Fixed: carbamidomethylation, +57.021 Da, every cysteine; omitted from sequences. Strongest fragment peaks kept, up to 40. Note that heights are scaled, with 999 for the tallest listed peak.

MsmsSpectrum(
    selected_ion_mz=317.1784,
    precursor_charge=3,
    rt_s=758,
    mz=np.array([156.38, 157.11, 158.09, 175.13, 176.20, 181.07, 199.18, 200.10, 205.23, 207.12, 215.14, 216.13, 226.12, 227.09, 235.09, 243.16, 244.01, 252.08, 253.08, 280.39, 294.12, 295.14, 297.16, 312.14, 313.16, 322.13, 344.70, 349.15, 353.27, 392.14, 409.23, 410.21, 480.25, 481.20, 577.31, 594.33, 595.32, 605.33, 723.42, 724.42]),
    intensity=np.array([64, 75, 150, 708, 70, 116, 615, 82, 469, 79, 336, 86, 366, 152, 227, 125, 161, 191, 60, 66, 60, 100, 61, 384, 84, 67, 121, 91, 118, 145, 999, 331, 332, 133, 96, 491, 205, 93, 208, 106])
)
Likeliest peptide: LIENAPHR
Match probability: 99%
Other possibilities: n/a
Mods: none | Chemical formula: C41H68N14O12 | Theoretical neutral mass: 948.5141 Da | Error: -0.8 ppm | Intensity explained: 65% | Bond coverage: 6 of 7 | Measured neutral mass: 948.513 Da | Residues the ladder does not order: none
Annotation:
y1-17: 158.09
y1: 175.13
a2: 199.18
y3(2+): 205.23
y2-18: 294.12
y2-17: 295.14
y2: 312.14
y6-18(2+): 353.27
y3: 409.23
y3 iso1: 410.21
y4: 480.25
y4 iso1: 481.20
y5-17: 577.31
y5: 594.33
y5 iso1: 595.32
y6: 723.42
y6 iso1: 724.42

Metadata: Taxon: Methylorubrum extorquens PA1. The study examines how rare-earth elements such as La3+ regulate methanol dehydrogenases and other proteins in the phyllosphere bacterium Methylobacterium extorquens PA1. Proteomes of bacteria recovered from Arabidopsis thaliana leaves (in planta) were compared with those of bacteria grown on plates, and La3+-regulated proteins were identified in defined media. Sample conditions: strain: PA1; material: bacterial cells. The peptides come from proteins digested with trypsin. Mass spectrometer Orbitrap Fusion, fragmentation HCD. Fragment tolerance: 0.5 m/z.